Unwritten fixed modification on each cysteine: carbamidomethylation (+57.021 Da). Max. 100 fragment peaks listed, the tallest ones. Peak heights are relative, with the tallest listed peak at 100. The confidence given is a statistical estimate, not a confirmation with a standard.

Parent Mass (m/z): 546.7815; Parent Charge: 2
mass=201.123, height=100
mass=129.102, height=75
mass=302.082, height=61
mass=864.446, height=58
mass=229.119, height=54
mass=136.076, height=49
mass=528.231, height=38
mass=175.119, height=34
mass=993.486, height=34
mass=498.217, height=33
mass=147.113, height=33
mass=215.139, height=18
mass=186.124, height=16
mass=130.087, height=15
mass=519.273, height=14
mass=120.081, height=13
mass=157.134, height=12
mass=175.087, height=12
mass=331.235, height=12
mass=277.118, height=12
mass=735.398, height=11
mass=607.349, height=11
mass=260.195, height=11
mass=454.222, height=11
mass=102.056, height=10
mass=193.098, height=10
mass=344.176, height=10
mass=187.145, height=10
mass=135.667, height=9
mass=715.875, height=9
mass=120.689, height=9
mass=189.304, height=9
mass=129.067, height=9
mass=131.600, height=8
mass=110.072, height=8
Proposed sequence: VEEQFELAK (99%)
Molecular formula: C49H77N11O17 | Theoretical neutral mass: 1091.5499 Da | Share of listed intensity explained: 52% | Bond coverage: 6 of 8 | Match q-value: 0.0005 | Protein match: Putative hemin import ATP-binding protein HrtA (BSQ49_02245, A0A3S6QNE2) | Species: Liquorilactobacillus hordei | Neutral mass: 1091.548 Da | Residues whose order the peaks leave open: F5-E6, L7-A8
Fragment assignments: 147.11 -> y1; 331.24 -> y3; 607.35 -> y5; 735.40 -> y6; 864.45 -> y7; 993.49 -> y8; 229.12 -> b2; 129.10 -> y1-18; 130.09 -> y1-17; 201.12 -> a2; 277.12 -> int(FE); 102.06 -> immonium E; 120.08 -> immonium F

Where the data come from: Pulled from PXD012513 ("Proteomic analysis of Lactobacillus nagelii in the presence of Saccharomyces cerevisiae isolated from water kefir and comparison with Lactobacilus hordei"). Experimental condition: organism: Liquorilactobacillus hordei; strain: TMW 1.1822; material: whole culture cells; treatment: none (single culture); time: 10 hour; medium: water kefir medium. Digestion of the proteins employed trypsin. The fragmentation method was HCD, and the measurements were made on Q Exactive HF.